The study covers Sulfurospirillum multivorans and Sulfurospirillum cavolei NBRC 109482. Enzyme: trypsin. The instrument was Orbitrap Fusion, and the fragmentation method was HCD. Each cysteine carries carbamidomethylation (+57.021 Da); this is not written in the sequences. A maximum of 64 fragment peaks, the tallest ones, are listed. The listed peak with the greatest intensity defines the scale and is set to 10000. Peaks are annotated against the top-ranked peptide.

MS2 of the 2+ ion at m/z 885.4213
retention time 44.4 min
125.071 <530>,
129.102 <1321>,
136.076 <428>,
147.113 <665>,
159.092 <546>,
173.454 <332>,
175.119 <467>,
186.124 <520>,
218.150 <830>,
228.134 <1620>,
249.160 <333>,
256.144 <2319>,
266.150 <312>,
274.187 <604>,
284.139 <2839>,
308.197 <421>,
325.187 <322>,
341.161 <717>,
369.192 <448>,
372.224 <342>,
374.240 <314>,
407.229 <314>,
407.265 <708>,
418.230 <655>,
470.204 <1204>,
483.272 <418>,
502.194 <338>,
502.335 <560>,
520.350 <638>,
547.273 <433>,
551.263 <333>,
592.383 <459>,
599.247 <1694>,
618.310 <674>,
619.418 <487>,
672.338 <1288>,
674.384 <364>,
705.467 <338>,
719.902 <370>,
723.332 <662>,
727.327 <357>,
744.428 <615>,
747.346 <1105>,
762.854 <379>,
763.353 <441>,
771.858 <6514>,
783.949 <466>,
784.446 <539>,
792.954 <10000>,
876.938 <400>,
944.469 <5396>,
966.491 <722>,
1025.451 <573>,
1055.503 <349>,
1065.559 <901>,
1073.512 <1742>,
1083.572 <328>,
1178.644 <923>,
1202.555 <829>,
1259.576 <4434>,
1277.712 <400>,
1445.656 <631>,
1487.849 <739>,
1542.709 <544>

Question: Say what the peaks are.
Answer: 147.113 y1 +K, 218.150 y2 +A, 418.230 y4 +AE, 547.273 y5 +E, 618.310 y6 +A, 944.469 y9 +PTQ, 1073.512 y10 +E, 1202.555 y11 +E, 1259.576 y12 +G, 1445.656 y13 +W, 723.332 y13++, 1542.709 y14 +P, 771.858 y14++, 228.134 b2 +LN, 325.187 b3 +P, 129.102 y1-H2O, 1055.503 y10-H2O, 762.854 y14-H2O++, 551.263 b5-NH3, 256.144 internal PW-CO, 284.139 internal PW, 341.161 internal PWG, 470.204 internal PWGE, 502.194 internal WGEE, 599.247 internal PWGEE, 159.092 imm W, 763.353 y14-H2O++ M+1

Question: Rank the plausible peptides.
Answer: LNPWGEEPTQAEAEAK
Chance of being right: 0.99
Competing matches: none close
Likely interfering peptide: GKPPLVIVYEGDKNLK (2+, m/z 885.51): 186.124 b2, 374.240 y3, 502.335 y4, 592.383 b6, 674.384 y6, 705.467 b7, 966.491 y8, 1065.559 y9, 1178.644 y10, 1277.712 y11, 1487.849 y13